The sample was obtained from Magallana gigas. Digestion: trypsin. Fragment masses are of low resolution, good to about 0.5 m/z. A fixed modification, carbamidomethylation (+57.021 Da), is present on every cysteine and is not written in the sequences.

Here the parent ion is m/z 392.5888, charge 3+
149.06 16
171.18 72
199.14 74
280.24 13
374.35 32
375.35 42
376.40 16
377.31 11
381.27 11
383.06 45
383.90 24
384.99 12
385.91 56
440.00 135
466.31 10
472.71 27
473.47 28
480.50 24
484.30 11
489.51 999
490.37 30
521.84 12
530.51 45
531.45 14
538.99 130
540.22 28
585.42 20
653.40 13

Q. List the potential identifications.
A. VVVPALLSLHK
Est. probability: 0.99
Lower-ranked matches: -

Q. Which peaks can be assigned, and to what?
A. 440.00 y8++ | 489.51 y9++ | 538.99 y10++ | 199.14 b2 | 480.50 y9-H2O++ | 171.18 a2